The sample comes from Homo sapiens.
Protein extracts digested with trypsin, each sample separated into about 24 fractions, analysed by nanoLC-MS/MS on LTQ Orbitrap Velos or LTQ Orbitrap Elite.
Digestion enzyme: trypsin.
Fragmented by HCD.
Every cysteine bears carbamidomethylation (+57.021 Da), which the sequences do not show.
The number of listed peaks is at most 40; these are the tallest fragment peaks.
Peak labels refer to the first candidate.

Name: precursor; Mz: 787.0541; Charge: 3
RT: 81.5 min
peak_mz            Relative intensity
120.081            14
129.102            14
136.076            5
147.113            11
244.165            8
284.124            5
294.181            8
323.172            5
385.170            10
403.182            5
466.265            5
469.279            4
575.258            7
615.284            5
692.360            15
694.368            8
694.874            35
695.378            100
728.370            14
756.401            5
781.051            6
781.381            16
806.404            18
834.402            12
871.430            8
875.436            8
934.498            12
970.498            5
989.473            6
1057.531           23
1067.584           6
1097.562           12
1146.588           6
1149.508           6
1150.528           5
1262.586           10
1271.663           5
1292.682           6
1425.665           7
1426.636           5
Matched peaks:
imm(F) 120.08
y1-18 129.10
imm(Y) 136.08
y1 147.11
y2 294.18
y4 466.27
b9^2 575.26
b5 615.28
y6 692.36
b6 728.37
precursor-18^3 781.05
precursor-17^3 781.38
y7 806.40
b13^2 834.40
b7 875.44
y8 934.50
b8 989.47
y9 1097.56
b9 1149.51
b10 1262.59
b11 1425.67
ID: TRNENIFNCLYKNPEATFK 0.99
Modifications: only the fixed ones; Mass error: -0.9 ppm; Intensity explained: 45%; Bond coverage: 12 of 18; Protein match: S-acyl fatty acid synthase thioesterase, medium chain (OLAH, Q9NV23); Position in protein: 10-28; Residues whose order the peaks leave open: T1-N5, P14-E15, A16-T17
Probable co-eluting peptide: DSVTISVDGVVYYR (2+), giving b4 403.18, y6 756.40, y7 871.43, y8 970.50, y9 1057.53, y11 1271.66